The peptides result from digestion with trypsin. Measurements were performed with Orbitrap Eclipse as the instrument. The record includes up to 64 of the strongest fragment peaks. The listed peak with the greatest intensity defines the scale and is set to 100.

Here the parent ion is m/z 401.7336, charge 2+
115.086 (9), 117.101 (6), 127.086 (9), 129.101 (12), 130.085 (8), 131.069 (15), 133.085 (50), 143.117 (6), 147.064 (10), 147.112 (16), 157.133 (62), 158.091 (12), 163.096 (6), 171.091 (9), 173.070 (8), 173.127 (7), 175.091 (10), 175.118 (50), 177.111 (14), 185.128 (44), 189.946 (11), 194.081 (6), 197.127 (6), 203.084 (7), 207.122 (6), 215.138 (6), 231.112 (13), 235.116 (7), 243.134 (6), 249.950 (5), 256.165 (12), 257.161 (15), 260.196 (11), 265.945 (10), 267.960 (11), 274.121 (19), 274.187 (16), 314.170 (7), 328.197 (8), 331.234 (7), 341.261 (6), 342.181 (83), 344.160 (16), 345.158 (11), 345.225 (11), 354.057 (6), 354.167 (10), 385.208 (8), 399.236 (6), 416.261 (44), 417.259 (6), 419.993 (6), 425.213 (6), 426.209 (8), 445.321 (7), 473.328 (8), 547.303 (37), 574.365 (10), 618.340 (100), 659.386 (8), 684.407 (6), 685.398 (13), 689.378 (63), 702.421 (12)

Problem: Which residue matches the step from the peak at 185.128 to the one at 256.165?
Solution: The gap amounts to 71.037; the matching residue is alanine (A) at residue mass 71.037.

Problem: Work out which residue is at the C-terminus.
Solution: R = arginine.

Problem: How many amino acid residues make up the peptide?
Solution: 8 residues long.

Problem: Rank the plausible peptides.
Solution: LAAMAAVR
Reliability: very high

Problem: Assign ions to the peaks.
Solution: a_2 at 157.133; y_1-NH3 at 158.091; AM-CO internal at 175.091; y_1 at 175.118; b_2 at 185.128; AM internal at 203.084; b_3 at 256.165; y_2-NH3 at 257.161; AAM internal at 274.121; y_2 at 274.187; y_3-NH3 at 328.197; AAMA internal at 345.158; y_3 at 345.225; y_4-NH3 at 399.236; y_4 at 416.261; y_5 at 547.303; y_6 at 618.340; y_7 at 689.378

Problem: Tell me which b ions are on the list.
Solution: b2 and b3.

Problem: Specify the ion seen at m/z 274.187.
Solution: The peak at m/z 274.187 belongs to y_2, i.e. the last 2 residues (VR), charge 1+.